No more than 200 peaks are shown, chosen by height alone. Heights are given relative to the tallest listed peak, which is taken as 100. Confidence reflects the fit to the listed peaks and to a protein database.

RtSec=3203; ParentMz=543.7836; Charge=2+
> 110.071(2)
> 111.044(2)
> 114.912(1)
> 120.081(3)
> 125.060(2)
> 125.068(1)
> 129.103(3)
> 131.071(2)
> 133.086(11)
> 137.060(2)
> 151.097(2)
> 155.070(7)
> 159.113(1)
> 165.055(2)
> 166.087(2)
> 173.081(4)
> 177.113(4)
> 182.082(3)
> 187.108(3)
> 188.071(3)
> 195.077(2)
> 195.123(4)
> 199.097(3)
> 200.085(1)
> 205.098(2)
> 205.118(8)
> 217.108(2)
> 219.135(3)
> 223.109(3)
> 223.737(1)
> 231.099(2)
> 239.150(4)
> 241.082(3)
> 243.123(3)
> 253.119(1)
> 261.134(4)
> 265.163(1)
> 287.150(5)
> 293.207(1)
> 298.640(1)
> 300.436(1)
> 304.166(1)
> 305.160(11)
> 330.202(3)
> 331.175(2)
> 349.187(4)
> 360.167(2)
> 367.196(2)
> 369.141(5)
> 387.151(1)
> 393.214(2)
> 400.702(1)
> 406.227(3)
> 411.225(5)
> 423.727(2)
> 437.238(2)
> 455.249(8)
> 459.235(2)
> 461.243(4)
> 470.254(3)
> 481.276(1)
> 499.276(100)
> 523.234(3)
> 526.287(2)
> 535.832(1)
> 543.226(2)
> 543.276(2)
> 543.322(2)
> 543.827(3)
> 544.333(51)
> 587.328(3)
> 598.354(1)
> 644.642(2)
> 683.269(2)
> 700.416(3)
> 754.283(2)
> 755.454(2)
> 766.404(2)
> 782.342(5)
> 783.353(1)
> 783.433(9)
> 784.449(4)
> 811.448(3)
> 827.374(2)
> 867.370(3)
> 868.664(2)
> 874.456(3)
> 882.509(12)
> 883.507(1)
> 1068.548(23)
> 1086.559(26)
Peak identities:
- y1 +F, 166.087
- y2 +G, 223.109
- y3 +H, 360.167
- y4 +V, 459.235
- y5 +K, 587.328
- y6 +L, 700.416
- b3 +EEQ, 387.151
- b8++, 461.243
- y2-H2O, 205.098
- y7-NH3, 811.448
- y7-NH3++, 406.227
- y8-H2O++, 470.254
- b2-H2O, 241.082
- b3-H2O, 369.141
- b7-H2O++, 423.727
- a2, 231.099
- parent, 1086.559
- immonium H, 110.071
- immonium F, 120.081
ID: EEQLKVHGF
Posterior probability: 90%
Elemental formula: C49H75N13O15
Precursor mass error: +1.9 ppm
Cleavages seen: 6 of 8
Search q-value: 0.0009
From protein: Eukaryotic translation initiation factor 1b (EIF1B, O60739)
Species: Homo sapiens
Residues the ladder does not order: E1-Q3

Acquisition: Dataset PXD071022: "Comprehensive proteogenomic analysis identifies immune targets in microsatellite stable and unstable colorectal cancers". In terms of species, the sample is from Homo sapiens. Recorded for this sample: material: primary tumor tissue (colon); clinical group: colorectal signet ring cell carcinoma; extract: HLA class I peptides (W6/32 immunoprecipitation). Which protease was used? None; the peptides were measured undigested. MS used: Orbitrap Ascend.